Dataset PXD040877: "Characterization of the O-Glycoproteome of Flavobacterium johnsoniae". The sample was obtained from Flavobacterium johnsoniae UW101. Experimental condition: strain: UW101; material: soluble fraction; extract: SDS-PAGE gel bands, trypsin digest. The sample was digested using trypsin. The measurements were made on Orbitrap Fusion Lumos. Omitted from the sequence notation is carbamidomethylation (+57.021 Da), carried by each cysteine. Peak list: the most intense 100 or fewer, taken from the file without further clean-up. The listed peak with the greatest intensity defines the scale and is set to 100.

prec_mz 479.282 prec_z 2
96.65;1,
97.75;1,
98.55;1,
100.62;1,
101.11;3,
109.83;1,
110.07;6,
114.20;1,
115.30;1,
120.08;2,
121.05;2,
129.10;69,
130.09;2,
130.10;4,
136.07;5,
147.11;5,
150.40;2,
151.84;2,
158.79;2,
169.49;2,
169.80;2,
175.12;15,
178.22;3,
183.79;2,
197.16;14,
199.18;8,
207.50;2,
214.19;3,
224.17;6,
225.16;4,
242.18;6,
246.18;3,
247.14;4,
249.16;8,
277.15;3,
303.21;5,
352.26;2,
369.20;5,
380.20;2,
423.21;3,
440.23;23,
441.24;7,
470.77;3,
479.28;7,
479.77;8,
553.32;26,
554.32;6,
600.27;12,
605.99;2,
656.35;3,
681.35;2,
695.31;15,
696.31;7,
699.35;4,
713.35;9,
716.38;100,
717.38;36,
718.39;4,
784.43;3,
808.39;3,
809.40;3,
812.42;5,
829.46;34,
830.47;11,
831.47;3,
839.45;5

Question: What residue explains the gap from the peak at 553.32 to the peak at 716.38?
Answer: The spacing of 163.06 matches tyrosine (Y), whose residue mass is 163.06.

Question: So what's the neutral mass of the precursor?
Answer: The calculation (m/z − 1.00728) × 2 returns 956.549 Da.

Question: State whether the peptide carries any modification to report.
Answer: No.

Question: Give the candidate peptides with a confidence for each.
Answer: KIYIAGHR, probability 0.99

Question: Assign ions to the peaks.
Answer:
m/z 175.12: y1
m/z 369.20: y3
m/z 440.23: y4
m/z 553.32: y5
m/z 716.38: y6
m/z 829.46: y7
m/z 242.18: b2
m/z 423.21: y4-NH3
m/z 699.35: y6-NH3
m/z 224.17: b2-H2O
m/z 225.16: b2-NH3
m/z 101.11: a1
m/z 214.19: a2
m/z 470.77: precursor-NH3^2
m/z 479.28: precursor^2
m/z 249.16: IY-CO internal
m/z 277.15: IY internal
m/z 110.07: immonium H
m/z 136.07: immonium Y
m/z 441.24: y4 iso1
m/z 554.32: y5 iso1
m/z 717.38: y6 iso1
m/z 718.39: y6 iso2
m/z 830.47: y7 iso1
m/z 831.47: y7 iso2